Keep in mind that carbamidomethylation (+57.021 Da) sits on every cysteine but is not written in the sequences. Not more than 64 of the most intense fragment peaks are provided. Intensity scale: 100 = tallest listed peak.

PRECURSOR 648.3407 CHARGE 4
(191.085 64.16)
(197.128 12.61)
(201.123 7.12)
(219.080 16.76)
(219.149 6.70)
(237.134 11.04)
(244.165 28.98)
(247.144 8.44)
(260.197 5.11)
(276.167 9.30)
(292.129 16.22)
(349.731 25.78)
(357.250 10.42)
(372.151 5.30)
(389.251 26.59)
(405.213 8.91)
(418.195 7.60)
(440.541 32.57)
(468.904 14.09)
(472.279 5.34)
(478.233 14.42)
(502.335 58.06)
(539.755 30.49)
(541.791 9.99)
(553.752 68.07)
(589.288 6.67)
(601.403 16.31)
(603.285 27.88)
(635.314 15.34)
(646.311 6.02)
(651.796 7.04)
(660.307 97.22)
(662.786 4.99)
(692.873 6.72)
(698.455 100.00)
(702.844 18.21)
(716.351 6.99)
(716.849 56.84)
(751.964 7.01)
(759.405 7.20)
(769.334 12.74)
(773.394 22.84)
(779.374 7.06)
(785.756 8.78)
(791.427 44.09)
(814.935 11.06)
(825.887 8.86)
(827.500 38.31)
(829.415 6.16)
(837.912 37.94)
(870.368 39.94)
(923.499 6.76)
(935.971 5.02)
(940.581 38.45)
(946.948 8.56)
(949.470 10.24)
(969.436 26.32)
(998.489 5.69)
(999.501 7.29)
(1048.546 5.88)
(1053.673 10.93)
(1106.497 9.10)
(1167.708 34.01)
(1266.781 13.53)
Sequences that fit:
- SMPGNTNRDDVHVNILEPVIITR (very strong)
PTMs: none; Chemical formula: C110H184N34O36S; Monoisotopic mass: 2589.3333 Da; Explained intensity: 41%; Bond coverage: 11 of 22; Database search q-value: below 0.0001; Protein match: Uncharacterized protein (NEMVEDRAFT_v1g247592, A7SV43); Order not fixed by the main ion series: S1-M2, P3-H12, T22-R23
What each peak is:
y6	698.455
a2	191.085
y4	502.335
y21^3+	791.427
y8	940.581
y7	827.500
y10	1167.708
y3	389.251
y6^2+	349.731
b2	219.080
y5	601.403
y11	1266.781
internal PV	197.128
internal VH	237.134
y9	1053.673
y2	276.167
b15^2+	825.887
b17^2+	946.948
b12^2+	662.786

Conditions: The sample under study is from Nematostella vectensis. The protease here was trypsin. Tandem mass spectra were obtained on Q Exactive by means of HCD fragmentation.